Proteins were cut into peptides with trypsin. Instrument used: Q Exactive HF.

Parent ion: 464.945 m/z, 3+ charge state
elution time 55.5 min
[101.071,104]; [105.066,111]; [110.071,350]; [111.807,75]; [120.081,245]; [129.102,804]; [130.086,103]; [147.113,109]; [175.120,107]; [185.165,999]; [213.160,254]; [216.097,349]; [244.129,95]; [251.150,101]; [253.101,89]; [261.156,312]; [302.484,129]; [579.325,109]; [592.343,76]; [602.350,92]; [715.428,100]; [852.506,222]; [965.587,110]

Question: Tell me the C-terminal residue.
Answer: Lysine [K].

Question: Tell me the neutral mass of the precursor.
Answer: The value is 1391.813 Da, the product of (m/z − 1.00728) and 3.

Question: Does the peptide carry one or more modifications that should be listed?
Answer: No, there is none to report.

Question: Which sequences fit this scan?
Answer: VLSQLHLLVENK, probability 99%

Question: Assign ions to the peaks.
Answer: {"y1": 147.11, "y2": 261.16, "y5": 602.35, "y6": 715.43, "b2": 213.16, "y1-H2O": 129.10, "y1-NH3": 130.09, "y2-NH3": 244.13, "a2": 185.17, "internal-SQ": 216.10, "internal-LH": 251.15, "imm(Q)": 101.07, "imm(H)": 110.07}

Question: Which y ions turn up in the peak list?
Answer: y1, y2, y5 and y6.

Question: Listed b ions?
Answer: b2.

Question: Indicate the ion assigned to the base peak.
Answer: The peak at m/z 185.165 is assigned to a2, which represents the first 2 residues (VL), charge 1+, minus CO.